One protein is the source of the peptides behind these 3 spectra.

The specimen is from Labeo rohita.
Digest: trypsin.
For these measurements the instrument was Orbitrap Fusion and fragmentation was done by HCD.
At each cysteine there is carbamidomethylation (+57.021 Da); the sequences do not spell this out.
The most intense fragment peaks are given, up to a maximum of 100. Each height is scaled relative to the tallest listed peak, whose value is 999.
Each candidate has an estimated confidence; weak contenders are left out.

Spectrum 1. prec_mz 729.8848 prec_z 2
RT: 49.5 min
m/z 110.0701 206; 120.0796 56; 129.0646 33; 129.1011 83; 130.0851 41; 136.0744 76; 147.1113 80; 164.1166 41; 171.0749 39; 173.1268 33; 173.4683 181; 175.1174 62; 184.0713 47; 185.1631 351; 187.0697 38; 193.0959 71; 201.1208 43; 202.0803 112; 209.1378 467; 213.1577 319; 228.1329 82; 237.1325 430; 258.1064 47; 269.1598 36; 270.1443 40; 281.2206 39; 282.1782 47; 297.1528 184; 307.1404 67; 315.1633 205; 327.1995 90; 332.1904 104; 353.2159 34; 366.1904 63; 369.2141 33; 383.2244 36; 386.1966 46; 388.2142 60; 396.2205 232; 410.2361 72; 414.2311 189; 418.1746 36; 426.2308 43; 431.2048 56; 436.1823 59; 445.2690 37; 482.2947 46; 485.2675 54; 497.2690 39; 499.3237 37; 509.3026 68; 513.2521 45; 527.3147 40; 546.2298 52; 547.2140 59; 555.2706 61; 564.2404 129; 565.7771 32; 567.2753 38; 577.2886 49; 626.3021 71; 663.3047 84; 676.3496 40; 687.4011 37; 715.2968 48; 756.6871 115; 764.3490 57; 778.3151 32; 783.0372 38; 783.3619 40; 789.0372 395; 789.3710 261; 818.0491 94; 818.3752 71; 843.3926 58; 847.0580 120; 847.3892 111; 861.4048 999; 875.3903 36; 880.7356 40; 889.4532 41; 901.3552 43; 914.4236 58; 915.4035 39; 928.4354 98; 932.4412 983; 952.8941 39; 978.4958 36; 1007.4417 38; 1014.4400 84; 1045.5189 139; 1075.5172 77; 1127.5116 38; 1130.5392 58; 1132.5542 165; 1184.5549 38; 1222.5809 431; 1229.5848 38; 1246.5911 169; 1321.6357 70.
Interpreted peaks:
147.1113,y1 +K
307.1404,y2 +C
436.1823,y3 +E
564.2404,y4 +Q
663.3047,y5 +V
764.3490,y6 +T
861.4048,y7 +P
431.2048,y7²⁺
932.4412,y8 +A
1045.5189,y9 +I
1132.5542,y10 +S
1246.5911,y11 +N
213.1577,b2 +VL
327.1995,b3 +N
414.2311,b4 +S
527.3147,b5 +I
129.1011,y1-H2O
130.0851,y1-NH3
418.1746,y3-H2O
546.2298,y4-H2O
547.2140,y4-NH3
843.3926,y7-H2O
914.4236,y8-H2O
396.2205,b4-H2O
509.3026,b5-H2O
185.1631,a2
173.1268,int. SI-CO
184.0713,int. NS-H2O
201.1208,int. SI
202.0803,int. NS
228.1329,int. LN
258.1064,int. QE
270.1443,int. APT
282.1782,int. IAP
297.1528,int. LNS-H2O
315.1633,int. LNS
383.2244,int. IAPT
386.1966,int. NSIA
426.2308,int. PTVQ
555.2706,int. PTVQE
715.2968,int. PTVQEC
Call: VLNSIAPTVQECK
Probability correct: 99%
Alternative assignments: none

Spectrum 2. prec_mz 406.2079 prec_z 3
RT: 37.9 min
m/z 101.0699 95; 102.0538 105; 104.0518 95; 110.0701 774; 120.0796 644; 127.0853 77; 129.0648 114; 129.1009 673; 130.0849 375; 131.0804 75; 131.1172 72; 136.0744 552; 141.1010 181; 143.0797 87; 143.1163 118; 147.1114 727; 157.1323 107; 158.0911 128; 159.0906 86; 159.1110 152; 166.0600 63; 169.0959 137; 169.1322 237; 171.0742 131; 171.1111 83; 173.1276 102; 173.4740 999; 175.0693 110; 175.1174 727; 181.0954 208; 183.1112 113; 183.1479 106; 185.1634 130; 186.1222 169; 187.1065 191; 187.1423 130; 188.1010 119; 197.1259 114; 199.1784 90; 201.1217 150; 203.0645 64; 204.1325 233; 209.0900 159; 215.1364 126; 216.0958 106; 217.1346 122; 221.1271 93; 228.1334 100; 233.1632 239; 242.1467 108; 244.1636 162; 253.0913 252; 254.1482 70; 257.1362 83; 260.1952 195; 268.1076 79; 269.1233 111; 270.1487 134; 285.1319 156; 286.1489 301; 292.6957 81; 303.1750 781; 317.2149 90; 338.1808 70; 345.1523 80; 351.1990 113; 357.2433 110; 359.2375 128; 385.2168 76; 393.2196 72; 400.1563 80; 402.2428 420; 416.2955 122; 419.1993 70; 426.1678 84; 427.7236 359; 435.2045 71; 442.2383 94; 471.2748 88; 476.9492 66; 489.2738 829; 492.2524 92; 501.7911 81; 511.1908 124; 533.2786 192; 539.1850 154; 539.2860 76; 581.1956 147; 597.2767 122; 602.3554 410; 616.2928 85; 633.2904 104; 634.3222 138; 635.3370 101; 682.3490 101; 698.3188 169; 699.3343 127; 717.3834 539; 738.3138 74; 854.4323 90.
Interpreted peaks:
175.1174,y1 +R
303.1750,y2 +Q
402.2428,y3 +V
489.2738,y4 +S
602.3554,y5 +L
717.3834,y6 +D
854.4323,y7 +H
427.7236,y7²⁺
216.0958,b2 +NT
158.0911,y1-NH3
286.1489,y2-NH3
385.2168,y3-NH3
492.2524,y8-H2O²⁺
345.1523,b3-H2O
188.1010,a2
400.1563,int. FHD
101.0699,imm Q
110.0701,imm H
120.0796,imm F
Call: NTFHDLSVQR
Probability correct: 99%
Alternative assignments: none

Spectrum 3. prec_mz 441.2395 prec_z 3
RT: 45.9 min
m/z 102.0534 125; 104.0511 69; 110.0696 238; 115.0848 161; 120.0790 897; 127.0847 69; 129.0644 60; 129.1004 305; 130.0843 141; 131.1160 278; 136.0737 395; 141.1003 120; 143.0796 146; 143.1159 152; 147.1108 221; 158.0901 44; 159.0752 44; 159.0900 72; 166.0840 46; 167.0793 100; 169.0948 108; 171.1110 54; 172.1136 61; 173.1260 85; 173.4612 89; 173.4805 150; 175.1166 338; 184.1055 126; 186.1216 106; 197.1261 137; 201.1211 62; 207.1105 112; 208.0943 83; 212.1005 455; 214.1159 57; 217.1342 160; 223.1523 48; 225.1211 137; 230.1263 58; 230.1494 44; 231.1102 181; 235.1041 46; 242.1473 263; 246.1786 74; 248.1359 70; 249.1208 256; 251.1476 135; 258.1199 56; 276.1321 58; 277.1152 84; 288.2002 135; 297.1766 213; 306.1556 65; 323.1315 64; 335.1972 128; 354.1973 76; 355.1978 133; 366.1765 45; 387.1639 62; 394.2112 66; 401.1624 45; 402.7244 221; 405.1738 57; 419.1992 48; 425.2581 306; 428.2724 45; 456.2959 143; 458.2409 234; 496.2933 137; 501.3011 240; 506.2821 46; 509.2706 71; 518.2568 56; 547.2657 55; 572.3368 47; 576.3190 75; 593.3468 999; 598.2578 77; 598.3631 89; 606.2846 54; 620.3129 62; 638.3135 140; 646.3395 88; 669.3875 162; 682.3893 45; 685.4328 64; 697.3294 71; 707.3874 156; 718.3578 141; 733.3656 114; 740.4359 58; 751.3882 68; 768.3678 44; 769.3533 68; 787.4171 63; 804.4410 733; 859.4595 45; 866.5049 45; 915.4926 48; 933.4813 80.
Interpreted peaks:
175.1166,y1 +R
288.2002,y2 +I
425.2581,y3 +H
496.2933,y4 +A
593.3468,y5 +P
297.1766,y5²⁺
707.3874,y6 +N
354.1973,y6²⁺
804.4410,y7 +P
402.7244,y7²⁺
933.4813,y8 +E
242.1473,b2 +IQ
518.2568,b4 +FE
158.0901,y1-NH3
576.3190,y5-NH3
787.4171,y7-NH3
394.2112,y7-NH3²⁺
458.2409,y8-H2O²⁺
225.1211,b2-NH3
141.1003,int. PA-CO
169.0948,int. PA
184.1055,int. PN-CO
212.1005,int. PN
223.1523,int. HI-CO
248.1359,int. QF-CO
249.1208,int. FE-CO
251.1476,int. HI
276.1321,int. QF
277.1152,int. FE
306.1556,int. PAH
387.1639,int. QFE-H2O
405.1738,int. QFE
102.0534,imm E
110.0696,imm H
120.0790,imm F
Call: IQFEPNPAHIR
Probability correct: 99%
Alternative assignments: none

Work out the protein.
Integrin alpha-1 (ROHU_024312, A0A498MJY7).

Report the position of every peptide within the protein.
VLNSIAPTVQECK (394-406), NTFHDLSVQR (575-584), IQFEPNPAHIR (1087-1097).

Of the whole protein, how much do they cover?
Coverage by residue: 34 of 1378 (2%).